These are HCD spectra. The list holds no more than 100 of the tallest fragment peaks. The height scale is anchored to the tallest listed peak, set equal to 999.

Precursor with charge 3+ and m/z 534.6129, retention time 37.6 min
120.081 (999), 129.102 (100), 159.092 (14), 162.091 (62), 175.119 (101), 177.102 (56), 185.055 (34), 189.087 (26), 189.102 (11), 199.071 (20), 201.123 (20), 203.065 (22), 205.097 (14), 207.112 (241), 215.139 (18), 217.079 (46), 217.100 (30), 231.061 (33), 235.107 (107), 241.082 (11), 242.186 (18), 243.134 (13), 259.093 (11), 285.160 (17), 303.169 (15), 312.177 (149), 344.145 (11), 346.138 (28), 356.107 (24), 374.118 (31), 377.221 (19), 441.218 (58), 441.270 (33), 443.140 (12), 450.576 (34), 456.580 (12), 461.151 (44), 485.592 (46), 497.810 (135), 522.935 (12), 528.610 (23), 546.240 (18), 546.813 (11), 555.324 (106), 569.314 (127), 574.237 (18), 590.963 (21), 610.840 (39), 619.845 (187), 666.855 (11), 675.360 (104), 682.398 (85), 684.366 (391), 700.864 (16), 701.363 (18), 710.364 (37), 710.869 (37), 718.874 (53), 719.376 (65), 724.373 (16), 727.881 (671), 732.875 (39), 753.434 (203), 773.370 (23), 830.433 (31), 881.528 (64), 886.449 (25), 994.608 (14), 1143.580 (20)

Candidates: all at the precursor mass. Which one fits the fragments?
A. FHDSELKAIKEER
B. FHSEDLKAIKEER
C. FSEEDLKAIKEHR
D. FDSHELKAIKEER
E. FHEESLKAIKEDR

The answer is C.

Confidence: almost certain
Peak annotations:
- 175.12: y1
- 312.18: y2
- 441.22: y3
- 569.31: y4
- 285.16: y4^2+
- 682.40: y5
- 753.43: y6
- 377.22: y6^2+
- 881.53: y7
- 441.27: y7^2+
- 994.61: y8
- 497.81: y8^2+
- 555.32: y9^2+
- 619.85: y10^2+
- 684.37: y11^2+
- 456.58: y11^3+
- 727.88: y12^2+
- 485.59: y12^3+
- 235.11: b2
- 546.81: y9-NH3^2+
- 610.84: y10-H2O^2+
- 675.36: y11-H2O^2+
- 718.87: y12-H2O^2+
- 346.14: b3-H2O
- 207.11: a2
- 528.61: p-H2O^3+
- 241.08: int EE-H2O
- 242.19: int LK
- 259.09: int EE
- 356.11: int EED-H2O
- 374.12: int EED
- 461.15: int SEED
- 120.08: imm(F)
- 719.38: y12-H2O^2+ M+1